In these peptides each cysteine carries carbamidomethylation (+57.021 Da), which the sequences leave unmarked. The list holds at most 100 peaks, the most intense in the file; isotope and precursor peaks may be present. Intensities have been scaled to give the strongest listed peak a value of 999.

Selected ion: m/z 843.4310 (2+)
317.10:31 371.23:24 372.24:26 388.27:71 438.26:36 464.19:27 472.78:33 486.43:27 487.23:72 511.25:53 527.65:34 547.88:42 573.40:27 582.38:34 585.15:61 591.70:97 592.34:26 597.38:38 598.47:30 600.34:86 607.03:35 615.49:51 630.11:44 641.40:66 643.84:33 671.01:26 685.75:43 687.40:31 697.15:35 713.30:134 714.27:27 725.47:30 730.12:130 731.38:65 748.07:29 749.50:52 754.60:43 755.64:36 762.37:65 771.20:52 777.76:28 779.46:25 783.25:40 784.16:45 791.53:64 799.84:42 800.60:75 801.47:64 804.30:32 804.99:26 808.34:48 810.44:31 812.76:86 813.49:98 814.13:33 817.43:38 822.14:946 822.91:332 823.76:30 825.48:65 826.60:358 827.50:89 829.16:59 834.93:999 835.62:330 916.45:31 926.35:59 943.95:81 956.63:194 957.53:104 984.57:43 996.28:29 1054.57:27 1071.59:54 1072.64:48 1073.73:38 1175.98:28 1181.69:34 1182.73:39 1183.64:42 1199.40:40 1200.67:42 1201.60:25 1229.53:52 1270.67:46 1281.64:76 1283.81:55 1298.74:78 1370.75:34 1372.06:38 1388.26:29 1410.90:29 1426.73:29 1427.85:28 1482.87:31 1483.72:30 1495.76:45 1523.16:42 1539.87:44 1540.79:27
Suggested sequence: (+43.01)-RQEASDNVQQVQIK, 60%
Fragment annotation: 956.63 = y8 | 713.30 = b6-NH3 | 730.12 = b6 | 957.53 = y8+i | 600.34 = b10²⁺ | 1298.74 = b11 | 1281.64 = b11-NH3 | 487.23 = y4 | 388.27 = y3 | 825.48 = y7-NH3 | 926.35 = b8-NH3 | 511.25 = b4-NH3 | 1539.87 = b13 | 725.47 = y6-H2O | 1426.73 = b12 | 1427.85 = b12+i | 714.27 = b6-NH3+i | 1540.79 = b13+i | 371.23 = y3-NH3

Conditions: The biological material was derived from Bacillus subtilis subsp. subtilis str. 168. It compares small protein enrichment on small-pore solid phase material, alternative proteases to trypsin (Lys-C, Arg-C, chymotrypsin) and a proteogenomic search database, and applies the protocol to cells grown under 14 conditions. Conditions of this sample: strain: 168 trp+; material: cells; extract: Lys-C digest; method: LTQ Orbitrap Elite, CID. Enzymatic digestion was performed using trypsin. The peptide ions were fragmented by CID. Fragment m/z values are accurate only to about 0.5.